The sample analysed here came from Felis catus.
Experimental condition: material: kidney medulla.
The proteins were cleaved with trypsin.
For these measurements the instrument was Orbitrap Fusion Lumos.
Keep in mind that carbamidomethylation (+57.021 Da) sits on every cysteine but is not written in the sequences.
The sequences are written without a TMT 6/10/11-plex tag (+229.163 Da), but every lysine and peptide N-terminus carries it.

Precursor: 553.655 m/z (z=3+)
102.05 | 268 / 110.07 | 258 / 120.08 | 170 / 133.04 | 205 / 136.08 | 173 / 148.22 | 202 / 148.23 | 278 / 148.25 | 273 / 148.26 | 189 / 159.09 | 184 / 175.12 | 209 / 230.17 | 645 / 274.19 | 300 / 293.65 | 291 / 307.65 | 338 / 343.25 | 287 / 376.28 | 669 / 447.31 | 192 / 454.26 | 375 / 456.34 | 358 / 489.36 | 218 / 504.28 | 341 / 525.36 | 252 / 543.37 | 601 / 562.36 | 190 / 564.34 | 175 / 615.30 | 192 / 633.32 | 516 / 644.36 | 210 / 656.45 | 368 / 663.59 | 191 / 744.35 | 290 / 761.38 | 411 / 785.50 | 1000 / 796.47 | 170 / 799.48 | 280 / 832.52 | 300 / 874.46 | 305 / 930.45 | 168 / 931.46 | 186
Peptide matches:
1) LLSLELQEELSR (confidence 99%)
Modifications: only the fixed ones
Explained intensity: 48%
Source protein: Canopy FGF signaling regulator 4 (CNPY4, A0ABI7W5M9)
Protein's organism: Felis catus
Order taken from the database: E9-S11
Peak labels: 102.05 = Imm-E | 175.12 = y1 | 230.17 = whole tag | 343.25 = b1 | 456.34 = b2 | 504.28 = y4 | 525.36 = b3-H2O | 543.37 = b3 | 633.32 = y5 | 656.45 = b4 | 744.35 = y6-NH3 | 761.38 = y6 | 785.50 = b5 | 874.46 = y7